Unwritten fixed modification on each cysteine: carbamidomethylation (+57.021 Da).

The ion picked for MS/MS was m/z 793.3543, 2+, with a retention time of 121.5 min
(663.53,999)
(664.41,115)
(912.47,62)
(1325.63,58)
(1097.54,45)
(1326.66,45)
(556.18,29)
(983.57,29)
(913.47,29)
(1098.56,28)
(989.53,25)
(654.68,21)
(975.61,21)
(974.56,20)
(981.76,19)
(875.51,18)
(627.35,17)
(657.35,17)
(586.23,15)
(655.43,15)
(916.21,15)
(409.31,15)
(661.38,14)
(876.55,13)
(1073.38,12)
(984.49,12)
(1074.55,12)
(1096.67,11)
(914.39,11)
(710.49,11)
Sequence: MEPMNAGDLAFFDK
P(correct): 70%
Next best: MEPMNAGDIAFFDK (confidence 30%)
Neutral mass: 1584.694 Da
Fragment assignments (top candidate):
| m/z | ion |
|---|---|
| 556.18 | y4 |
| 586.23 | b5-NH3 |
| 627.35 | y5 |
| 663.53 | y12^2 |
| 912.47 | y8 |
| 913.47 | y8 iso1 |
| 983.57 | y9 |
| 984.49 | y9 iso1 |
| 1097.54 | y10 |
| 1098.56 | y10 iso1 |
| 1325.63 | y12 |
| 1326.66 | y12 iso1 |

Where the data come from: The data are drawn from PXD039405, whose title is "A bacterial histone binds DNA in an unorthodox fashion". Conditions of this sample: organism: Bdellovibrio bacteriovorus; material: cells; extract: sucrose gradient top fraction (soluble cytosolic proteins); method: LTQ Orbitrap Velos, CID, 120 min stepped gradient. The protein sample was treated with trypsin for digestion. Fragmentation was done with CID. Fragment tolerance: 0.5 m/z.